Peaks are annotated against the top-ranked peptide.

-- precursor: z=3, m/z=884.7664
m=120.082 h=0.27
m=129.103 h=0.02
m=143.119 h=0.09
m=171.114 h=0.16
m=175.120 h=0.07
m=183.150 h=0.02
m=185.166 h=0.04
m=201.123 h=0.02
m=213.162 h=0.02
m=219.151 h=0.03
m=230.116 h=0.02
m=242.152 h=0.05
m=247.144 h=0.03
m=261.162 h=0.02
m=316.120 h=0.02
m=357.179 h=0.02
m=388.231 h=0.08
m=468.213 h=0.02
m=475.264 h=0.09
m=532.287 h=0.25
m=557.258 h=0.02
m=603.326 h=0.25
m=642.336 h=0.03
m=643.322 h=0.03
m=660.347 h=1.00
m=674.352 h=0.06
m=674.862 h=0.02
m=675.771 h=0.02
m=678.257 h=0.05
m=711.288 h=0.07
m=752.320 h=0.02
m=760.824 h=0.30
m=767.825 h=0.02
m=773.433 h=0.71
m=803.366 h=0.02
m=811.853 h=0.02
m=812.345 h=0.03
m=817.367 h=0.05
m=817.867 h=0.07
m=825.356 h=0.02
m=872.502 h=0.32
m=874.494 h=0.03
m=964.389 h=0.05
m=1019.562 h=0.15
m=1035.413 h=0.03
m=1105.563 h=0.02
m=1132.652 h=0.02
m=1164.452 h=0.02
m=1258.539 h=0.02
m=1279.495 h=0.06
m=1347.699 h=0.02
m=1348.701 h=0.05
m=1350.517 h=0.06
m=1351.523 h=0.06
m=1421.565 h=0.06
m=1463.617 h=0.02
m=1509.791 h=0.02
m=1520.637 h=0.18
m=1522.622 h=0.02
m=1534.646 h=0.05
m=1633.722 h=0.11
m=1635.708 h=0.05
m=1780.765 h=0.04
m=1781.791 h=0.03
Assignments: imm. F at 120.082 | a(2) at 143.119 | b(2) at 171.114 | y(1) at 175.120 | int. VI-CO at 185.166 | int. VI at 213.162 | int. FV-CO at 219.151 | b(3) at 242.152 | int. FV at 247.144 | int. LF at 261.162 | b(4) at 357.179 | y(4) at 388.231 | b(5)-H2O at 468.213 | y(5) at 475.264 | y(6) at 532.287 | b(6) at 557.258 | y(7) at 603.326 | y(8)-H2O at 642.336 | y(8)-NH3 at 643.322 | y(8) at 660.347 | b(14)-NH3²⁺ at 752.320 | b(14)²⁺ at 760.824 | y(9) at 773.433 | b(15)²⁺ at 817.367 | b(15)²⁺ isotope at 817.867 | y(10) at 872.502 | y(11) at 1019.562 | y(12) at 1132.652 | b(12) at 1258.539 | y(15) at 1509.791 | b(14) at 1520.637 | b(15) at 1633.722
Call: VAADEANATHYDFDLFVIGAGSGGVR (0.99)
Precursor mass error: +5.9 ppm

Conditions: The sample was obtained from Arabidopsis thaliana. Enzymatic digestion was performed using trypsin. Run on Q Exactive.